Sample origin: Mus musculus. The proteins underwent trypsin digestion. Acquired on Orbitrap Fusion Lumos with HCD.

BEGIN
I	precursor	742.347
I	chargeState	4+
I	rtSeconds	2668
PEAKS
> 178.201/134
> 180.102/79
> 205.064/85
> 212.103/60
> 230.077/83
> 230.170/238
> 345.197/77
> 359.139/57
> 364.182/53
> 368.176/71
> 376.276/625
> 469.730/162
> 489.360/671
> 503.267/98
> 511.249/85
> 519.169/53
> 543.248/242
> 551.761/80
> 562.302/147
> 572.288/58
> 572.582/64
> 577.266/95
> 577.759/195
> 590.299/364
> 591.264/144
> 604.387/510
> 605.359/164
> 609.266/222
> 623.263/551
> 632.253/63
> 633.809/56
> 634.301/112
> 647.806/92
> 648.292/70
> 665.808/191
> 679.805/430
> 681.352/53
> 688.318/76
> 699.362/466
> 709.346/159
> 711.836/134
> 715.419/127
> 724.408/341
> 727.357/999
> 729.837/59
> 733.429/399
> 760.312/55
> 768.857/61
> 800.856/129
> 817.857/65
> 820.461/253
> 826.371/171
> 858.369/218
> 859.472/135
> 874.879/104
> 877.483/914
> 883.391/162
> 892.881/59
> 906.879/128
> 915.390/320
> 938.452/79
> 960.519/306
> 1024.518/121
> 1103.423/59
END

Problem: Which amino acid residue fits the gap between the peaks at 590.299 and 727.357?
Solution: The gap is 137.058, which matches histidine (H), residue mass 137.059.

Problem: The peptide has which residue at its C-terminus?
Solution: K (lysine).

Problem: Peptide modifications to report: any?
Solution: Yes, as follows: a TMT 6/10/11-plex tag on the N-terminus, oxidation on M8, carbamidomethylation on C9, oxidation on M16 and a TMT 6/10/11-plex tag on K22.

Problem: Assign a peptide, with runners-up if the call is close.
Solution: (+229.16)-DGTSHPNM(+15.99)C(+57.02)LQNDNLM(+15.99)GSEDLK(+229.16), 99%

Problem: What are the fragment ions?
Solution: 376.276 -> y1; 489.360 -> y2; 604.387 -> y3; 733.429 -> y4; 820.461 -> y5; 877.483 -> y6; 1024.518 -> y7; 345.197 -> b1; 503.267 -> b3; 590.299 -> b4; 727.357 -> b5; 364.182 -> b5(2+); 938.452 -> b7; 469.730 -> b7(2+); 543.248 -> b8(2+); 623.263 -> b9(2+); 679.805 -> b10(2+); 800.856 -> b12(2+); 858.369 -> b13(2+); 915.390 -> b14(2+); 715.419 -> y4-H2O; 859.472 -> y6-H2O; 960.519 -> y7-CH4SO; 572.288 -> b4-H2O; 709.346 -> b5-H2O; 906.879 -> b14-NH3(2+); 562.302 -> a4; 699.362 -> a5; 205.064 -> int M(+15.99)G; 212.103 -> int PN; 230.077 -> int ND; 359.139 -> int PNM(+15.99); 519.169 -> int PNM(+15.99)C(+57.02); 632.253 -> int PNM(+15.99)C(+57.02)L; 760.312 -> int PNM(+15.99)C(+57.02)LQ; 230.170 -> whole tag

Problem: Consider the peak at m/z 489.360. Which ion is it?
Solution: The ion at m/z 489.360 is y2, corresponding to the last 2 residues (LK), charge 1+.

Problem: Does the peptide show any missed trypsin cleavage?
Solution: It has none.